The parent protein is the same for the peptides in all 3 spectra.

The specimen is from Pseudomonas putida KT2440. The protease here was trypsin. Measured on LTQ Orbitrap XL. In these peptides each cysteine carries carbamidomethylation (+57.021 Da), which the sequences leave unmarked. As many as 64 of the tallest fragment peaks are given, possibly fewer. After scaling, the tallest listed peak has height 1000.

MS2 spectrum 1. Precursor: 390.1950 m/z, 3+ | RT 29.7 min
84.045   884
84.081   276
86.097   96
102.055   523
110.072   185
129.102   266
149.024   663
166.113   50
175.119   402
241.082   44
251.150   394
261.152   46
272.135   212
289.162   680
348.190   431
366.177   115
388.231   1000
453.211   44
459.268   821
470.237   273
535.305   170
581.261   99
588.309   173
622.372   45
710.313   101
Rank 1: LHDSQEAVNR
Reliability: 99%
Alternative assignments: none
Annotation: imm E-H2O 84.045, imm L/I 86.097, imm E 102.055, imm H 110.072, y1+ 175.119, b2+ 251.150, y2-NH3+ 272.135, y2+ 289.162, b3+ 366.177, y3+ 388.231, b4+ 453.211, y4+ 459.268, y5+ 588.309, b6+ 710.313

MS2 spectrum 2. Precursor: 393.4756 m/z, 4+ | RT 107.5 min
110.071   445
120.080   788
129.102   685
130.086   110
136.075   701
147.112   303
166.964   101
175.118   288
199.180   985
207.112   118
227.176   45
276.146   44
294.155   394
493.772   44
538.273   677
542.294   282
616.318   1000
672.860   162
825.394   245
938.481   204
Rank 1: ILIGVHIEKEYEK
Reliability: 99%
Alternative assignments: none
Annotation: imm H 110.071, y1-H2O+ 129.102, y1-NH3+ 130.086, imm Y 136.075, y1+ 147.112, a2+ 199.180, b2+ 227.176, GVH internal 294.155, y8++ 538.273, y10++ 616.318, y11++ 672.860, y6+ 825.394, y7+ 938.481

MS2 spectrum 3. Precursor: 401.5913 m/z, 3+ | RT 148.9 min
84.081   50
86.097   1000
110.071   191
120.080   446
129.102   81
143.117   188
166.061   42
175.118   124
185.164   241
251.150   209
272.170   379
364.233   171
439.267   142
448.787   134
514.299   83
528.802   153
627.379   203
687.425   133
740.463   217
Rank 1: VLIHILIEPR
Reliability: 99%
Alternative assignments: none
Annotation: imm L/I 86.097, imm H 110.071, y1+ 175.118, a2+ 185.164, IH internal 251.150, y2+ 272.170, LIH internal 364.233, y7++ 439.267, y4+ 514.299, y5+ 627.379, y6+ 740.463

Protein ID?
Paraquat-inducible protein B (PP_0599, Q88Q96).

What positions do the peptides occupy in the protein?
ILIGVHIEKEYEK (437-449), LHDSQEAVNR (507-516), VLIHILIEPR (674-683).

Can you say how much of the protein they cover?
Coverage = 33/766 residues = 4%.